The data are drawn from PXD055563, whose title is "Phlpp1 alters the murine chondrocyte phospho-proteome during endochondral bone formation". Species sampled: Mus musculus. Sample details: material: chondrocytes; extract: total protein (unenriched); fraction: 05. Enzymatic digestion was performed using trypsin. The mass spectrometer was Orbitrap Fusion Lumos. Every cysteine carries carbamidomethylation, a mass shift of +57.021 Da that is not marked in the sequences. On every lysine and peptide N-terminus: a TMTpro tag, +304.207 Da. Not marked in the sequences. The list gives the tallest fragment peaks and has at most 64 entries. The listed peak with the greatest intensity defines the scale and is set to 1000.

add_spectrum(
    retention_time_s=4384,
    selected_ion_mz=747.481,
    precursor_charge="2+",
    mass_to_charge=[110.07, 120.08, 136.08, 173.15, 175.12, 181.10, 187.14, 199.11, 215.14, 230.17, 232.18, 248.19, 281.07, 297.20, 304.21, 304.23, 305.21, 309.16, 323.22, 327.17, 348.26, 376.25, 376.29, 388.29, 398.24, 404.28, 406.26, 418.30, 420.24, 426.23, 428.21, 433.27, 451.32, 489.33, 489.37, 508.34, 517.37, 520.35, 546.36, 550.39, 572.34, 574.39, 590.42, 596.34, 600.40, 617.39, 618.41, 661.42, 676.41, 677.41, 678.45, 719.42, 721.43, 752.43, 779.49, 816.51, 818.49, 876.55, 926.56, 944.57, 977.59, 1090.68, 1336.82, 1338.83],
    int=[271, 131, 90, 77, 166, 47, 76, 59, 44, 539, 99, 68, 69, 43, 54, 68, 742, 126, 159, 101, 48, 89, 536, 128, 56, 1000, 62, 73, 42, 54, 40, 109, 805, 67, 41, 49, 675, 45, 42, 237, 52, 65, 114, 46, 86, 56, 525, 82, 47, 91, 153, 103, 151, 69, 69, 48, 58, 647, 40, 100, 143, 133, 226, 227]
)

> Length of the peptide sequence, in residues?
The peptide is 8 residues long.

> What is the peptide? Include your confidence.
VLGLELNK
Reliability: 95%
Alternatives: -

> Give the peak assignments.
y1 at 451.32 | y3 at 678.45 | y6 at 977.59 | y7 at 1090.68 | b1 at 404.28 | b2 at 517.37 | b3 at 574.39 | b5 at 816.51 | y3-NH3 at 661.42 | a1 at 376.29 | a2 at 489.37 | tag ion at 305.21

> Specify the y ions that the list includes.
y1, y3, y6 and y7.

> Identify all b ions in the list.
b1, b2, b3 and b5.

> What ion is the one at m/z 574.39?
m/z 574.39 is labelled b3, which refers to the first 3 residues (VLG), charge 1+.